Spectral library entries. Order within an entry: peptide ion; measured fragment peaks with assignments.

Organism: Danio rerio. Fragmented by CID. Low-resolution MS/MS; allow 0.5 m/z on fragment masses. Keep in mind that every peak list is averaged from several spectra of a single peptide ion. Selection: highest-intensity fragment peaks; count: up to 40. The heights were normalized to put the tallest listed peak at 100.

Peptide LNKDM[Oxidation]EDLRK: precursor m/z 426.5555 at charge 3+
208.6 17
266.0 17
288.2 14
372.2 25
389.0 11
393.6 11
399.6 18
400.2 15
404.2 48 y6^2
404.6 23
405.2 100
414.8 30
415.2 32
415.6 15
416.4 22
420.8 73 precursor-H2O^3
421.2 42
453.4 10
461.2 15
461.8 25 y7^2
462.2 13
471.4 17 b4
493.8 14
516.8 15
517.2 12
525.8 71 y8^2
526.2 29
526.8 12
550.8 16
557.2 13
573.8 14
574.2 18
574.8 19
575.2 15
582.8 82 y9^2
583.2 44
583.8 22
588.2 25
588.8 13
635.2 12
Confidence in the match: 99%